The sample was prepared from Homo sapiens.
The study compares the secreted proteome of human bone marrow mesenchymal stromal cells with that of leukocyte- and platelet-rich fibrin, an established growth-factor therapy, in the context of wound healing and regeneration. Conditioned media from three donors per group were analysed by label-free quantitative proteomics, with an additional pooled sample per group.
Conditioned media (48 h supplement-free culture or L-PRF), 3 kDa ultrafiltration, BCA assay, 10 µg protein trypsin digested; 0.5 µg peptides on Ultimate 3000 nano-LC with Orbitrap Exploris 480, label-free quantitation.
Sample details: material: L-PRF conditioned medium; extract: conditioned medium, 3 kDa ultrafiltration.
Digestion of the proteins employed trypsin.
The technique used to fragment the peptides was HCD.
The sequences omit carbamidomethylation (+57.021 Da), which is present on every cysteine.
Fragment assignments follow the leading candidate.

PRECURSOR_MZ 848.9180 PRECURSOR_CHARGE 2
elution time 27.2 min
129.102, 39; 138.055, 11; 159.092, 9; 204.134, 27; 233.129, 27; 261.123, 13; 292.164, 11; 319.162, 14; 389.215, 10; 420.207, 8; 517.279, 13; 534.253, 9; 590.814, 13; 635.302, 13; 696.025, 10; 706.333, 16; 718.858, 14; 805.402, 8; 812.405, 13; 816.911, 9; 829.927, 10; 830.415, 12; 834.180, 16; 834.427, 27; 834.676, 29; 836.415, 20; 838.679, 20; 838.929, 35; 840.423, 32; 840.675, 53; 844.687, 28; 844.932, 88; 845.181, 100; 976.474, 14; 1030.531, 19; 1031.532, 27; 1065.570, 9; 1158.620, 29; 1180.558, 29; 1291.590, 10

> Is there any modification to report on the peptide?
Modifications to report: none.

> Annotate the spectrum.
129.10 y1-H2O; 204.13 y2; 233.13 a2; 261.12 b2; 319.16 y3; 389.22 b3; 420.21 y4; 517.28 b4; 534.25 y5; 635.30 y6; 706.33 y7; 718.86 y14^2+; 805.40 y8; 976.47 y10; 1180.56 y12; 1291.59 y13-NH3

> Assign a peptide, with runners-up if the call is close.
PYKQGFGNVATNTDGK
Conf.: 0.99

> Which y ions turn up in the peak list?
y2, y3, y4, y5, y6, y7, y8, y10, y12 and y14.

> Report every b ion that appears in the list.
b2, b3 and b4.

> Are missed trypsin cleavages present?
1 skipped, after K3.